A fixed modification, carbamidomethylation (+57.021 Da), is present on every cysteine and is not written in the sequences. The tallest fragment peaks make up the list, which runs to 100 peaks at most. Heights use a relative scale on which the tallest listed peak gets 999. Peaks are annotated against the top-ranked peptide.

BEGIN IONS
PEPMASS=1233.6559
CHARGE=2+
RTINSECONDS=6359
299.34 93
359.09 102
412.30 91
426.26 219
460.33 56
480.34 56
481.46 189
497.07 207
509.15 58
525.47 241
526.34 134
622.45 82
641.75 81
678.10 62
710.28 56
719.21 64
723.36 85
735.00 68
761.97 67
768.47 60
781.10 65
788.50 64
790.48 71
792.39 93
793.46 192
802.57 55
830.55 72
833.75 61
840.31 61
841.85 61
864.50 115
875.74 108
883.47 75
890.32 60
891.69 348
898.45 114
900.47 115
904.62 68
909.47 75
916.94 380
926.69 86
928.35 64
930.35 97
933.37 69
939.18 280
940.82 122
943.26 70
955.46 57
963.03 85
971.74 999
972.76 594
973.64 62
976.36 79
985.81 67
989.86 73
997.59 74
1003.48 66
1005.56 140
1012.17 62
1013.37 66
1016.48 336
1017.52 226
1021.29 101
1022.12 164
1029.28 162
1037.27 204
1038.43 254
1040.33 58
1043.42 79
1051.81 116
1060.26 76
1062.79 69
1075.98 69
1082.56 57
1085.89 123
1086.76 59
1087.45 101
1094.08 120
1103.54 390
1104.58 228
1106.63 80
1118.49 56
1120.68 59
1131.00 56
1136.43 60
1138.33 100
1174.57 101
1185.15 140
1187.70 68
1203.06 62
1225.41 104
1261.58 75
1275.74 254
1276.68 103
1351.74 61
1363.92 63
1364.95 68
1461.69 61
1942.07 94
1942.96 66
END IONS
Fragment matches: 359.09 (y3), 719.21 (y6), 790.48 (y7), 1016.48 (y9), 1103.54 (y10), 1174.57 (y11), 1461.69 (y14), 788.50 (y15^2), 1942.07 (y19), 971.74 (y19^2), 1021.29 (y20^2), 1120.68 (y22^2), 426.26 (b4), 525.47 (b5), 622.45 (b6), 792.39 (b8), 891.69 (b9), 1005.56 (b10), 1363.92 (b14), 1275.74 (y12 or b13-NH3), 1017.52 (y9 13C), 1104.58 (y10 13C), 1942.96 (y19 13C)
Proposed sequence: LLAQVPGLVNSVTASPEASCLPSR
Estimated probability: 99%
Other contenders: nothing close
Calculated monoisotopic mass: 2465.2948 Da
Error: +1.0 ppm
Bonds covered: 13 of 23
Source protein: Centriolar satellite-associated tubulin polyglutamylase complex regulator 1 (CSTPP1, Q9H6J7)
Protein positions: 274-297
Residues whose order the peaks leave open: A3-Q4, G7-L8, S11-T13, P16-E17, S19-L21, P22-R24

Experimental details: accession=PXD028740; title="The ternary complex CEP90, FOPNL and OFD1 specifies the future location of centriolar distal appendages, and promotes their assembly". Material from Homo sapiens was analysed. Sample details: strain: HEK293 Flp-In T-REx; material: centrosome-nucleus complexes; extract: streptavidin pull-down (BioID). For digestion, trypsin was used. The spectra come from Orbitrap Fusion, and fragmentation was by CID. The fragment scans are low resolution (about ±0.5 m/z).